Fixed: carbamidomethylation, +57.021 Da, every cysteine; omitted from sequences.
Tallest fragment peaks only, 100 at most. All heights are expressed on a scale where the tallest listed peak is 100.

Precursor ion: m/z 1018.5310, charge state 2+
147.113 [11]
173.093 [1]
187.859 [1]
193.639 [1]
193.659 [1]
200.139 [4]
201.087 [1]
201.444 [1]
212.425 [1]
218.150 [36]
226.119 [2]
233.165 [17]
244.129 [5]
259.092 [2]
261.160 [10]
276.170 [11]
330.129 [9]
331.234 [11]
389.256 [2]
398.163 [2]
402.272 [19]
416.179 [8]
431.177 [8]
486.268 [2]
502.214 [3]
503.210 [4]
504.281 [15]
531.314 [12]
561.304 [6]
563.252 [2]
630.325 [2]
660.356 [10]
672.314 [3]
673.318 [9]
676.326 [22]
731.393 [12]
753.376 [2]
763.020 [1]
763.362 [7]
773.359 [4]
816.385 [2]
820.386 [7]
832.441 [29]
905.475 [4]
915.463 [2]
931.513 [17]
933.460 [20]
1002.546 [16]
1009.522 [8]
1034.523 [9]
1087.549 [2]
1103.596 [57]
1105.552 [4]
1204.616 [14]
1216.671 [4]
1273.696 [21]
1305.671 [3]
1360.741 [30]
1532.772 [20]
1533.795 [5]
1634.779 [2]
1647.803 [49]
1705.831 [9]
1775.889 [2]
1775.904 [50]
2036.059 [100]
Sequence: LFKDGDSGITAVTAEEAIAK
ID confidence: 99%
Modifications: none; Chemical formula: C89H146N22O32; Calculated monoisotopic mass: 2035.0474 Da; Matched intensity: 94%; Bonds covered: 18 of 19; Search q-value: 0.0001; Precursor neutral mass: 2035.047 Da
Annotated peaks: y1 (147.113), y2 (218.150), y3 (331.234), y4 (402.272), y5 (531.314), y6 (660.356), y7 (731.393), y8 (832.441), y9 (931.513), y10 (1002.546), y11 (1103.596), y12 (1216.671), y13 (1273.696), y14 (1360.741), y16 (1532.772), y17 (1647.803), y18 (1775.904), b2 (261.160), b3 (389.256), b4 (504.281), b5 (561.304), b6 (676.326), b7 (763.362), b8 (820.386), b9 (933.460), b10 (1034.523), b11 (1105.552), b12 (1204.616), b13 (1305.671), b15²⁺ (753.376), b16 (1634.779), b17 (1705.831), y2-H2O (200.139), b4-H2O (486.268), b9-H2O (915.463), b11-H2O (1087.549), a2 (233.165), a9 (905.475), parent-H2O²⁺ (1009.522), parent (2036.059), int TA (173.093), int AE (201.087), int KD (244.129), int EE (259.092), int FK (276.170), int AEE (330.129), int KDGD (416.179), int TAEE (431.177)

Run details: Species of origin: Nitrososphaera viennensis EN76. Sample conditions: strain: EN76; material: cells; treatment: copper limitation (TETA chelator); time: 13 days; extract: TRIzol protein extract. The protease used was trypsin. Measurements were performed with Q Exactive Plus as the instrument. Where isotope peaks gave a fragment's charge, it was converted to its singly charged m/z.